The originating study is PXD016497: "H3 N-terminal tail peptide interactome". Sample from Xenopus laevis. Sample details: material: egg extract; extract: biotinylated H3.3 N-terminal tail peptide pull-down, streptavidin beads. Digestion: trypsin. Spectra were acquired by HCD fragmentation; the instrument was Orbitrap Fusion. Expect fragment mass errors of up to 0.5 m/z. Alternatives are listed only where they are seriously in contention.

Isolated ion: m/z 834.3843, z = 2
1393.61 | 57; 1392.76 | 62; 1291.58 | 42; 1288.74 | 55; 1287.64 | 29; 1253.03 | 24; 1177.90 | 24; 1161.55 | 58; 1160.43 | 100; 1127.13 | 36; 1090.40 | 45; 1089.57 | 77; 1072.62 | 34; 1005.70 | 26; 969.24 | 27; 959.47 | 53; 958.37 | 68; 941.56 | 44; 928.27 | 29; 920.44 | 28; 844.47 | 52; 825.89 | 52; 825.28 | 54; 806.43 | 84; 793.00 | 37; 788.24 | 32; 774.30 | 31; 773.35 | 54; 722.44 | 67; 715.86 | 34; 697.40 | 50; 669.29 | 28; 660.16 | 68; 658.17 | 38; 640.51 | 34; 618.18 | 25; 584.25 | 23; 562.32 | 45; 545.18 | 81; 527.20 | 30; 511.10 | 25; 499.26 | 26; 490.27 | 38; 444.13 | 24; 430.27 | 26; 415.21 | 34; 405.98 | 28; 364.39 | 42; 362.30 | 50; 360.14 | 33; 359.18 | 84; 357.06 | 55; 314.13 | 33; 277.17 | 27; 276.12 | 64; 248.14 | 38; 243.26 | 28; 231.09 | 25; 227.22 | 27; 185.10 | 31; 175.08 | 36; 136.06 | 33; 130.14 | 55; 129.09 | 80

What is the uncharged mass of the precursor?
Using (m/z − 1.00728) × 2, the mass is 1666.754 Da.

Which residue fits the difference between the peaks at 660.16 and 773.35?
With a residue mass of 113.08, leucine or isoleucine (L/I) matches the gap of 113.19.

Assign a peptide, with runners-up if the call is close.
{"QFTMAMNALDNNAAR": "confident, 99%"}

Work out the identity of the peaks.
175.08 y1
248.14 a2
276.12 b2
359.18 b3-H2O
490.27 b4-H2O
527.20 y5-H2O
545.18 y5
660.16 y6
773.35 y7
774.30 y7 M+1
825.28 parent-H2O²⁺
844.47 y8
958.37 y9
959.47 y9 M+1
1089.57 y10
1090.40 y10 M+1
1160.43 y11
1161.55 y11 M+1
1291.58 y12
1392.76 y13
1393.61 y13 M+1

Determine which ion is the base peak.
The signal at m/z 1160.43 is annotated y11: the last 11 residues (AMNALDNNAAR), charge 1+.